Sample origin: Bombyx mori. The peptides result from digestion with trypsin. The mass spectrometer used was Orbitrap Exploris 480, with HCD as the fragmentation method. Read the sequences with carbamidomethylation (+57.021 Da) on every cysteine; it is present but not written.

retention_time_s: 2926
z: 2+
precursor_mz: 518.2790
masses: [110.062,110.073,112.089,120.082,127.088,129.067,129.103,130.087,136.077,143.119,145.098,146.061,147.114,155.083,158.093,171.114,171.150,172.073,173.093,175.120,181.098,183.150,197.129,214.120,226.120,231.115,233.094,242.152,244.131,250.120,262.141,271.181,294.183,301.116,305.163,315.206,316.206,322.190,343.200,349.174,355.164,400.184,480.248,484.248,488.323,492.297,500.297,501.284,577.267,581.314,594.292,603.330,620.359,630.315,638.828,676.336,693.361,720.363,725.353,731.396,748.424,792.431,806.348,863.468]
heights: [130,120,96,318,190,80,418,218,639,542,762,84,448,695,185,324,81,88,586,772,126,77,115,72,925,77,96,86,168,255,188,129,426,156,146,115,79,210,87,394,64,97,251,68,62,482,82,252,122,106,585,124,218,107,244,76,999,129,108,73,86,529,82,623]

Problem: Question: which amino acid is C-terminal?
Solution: Lysine, written K.

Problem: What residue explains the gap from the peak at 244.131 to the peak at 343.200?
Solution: The gap amounts to 99.069; the matching residue is valine (V) at residue mass 99.068.

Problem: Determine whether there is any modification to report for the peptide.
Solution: Negative.

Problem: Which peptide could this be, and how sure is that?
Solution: ATAVVNGEFK (prob. 99%)

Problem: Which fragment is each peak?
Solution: y1 (147.114); y2 (294.183); y4 (480.248); y5 (594.292); y6 (693.361); y7 (792.431); y8 (863.468); b2 (173.093); b3 (244.131); b4 (343.200); y1-H2O (129.103); y1-NH3 (130.087); y5-NH3 (577.267); y6-NH3 (676.336); b2-H2O (155.083); b3-H2O (226.120); b8-NH3 (725.353); a2 (145.098); a4 (315.206); int(AV-CO) (143.119); int(AV) (171.114); int(NG) (172.073); int(VN) (214.120); int(NGE) (301.116); int(VNGE) (400.184); immonium F (120.082)

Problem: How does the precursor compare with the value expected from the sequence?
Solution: Calc. m/z 518.2771, error +3.7 ppm.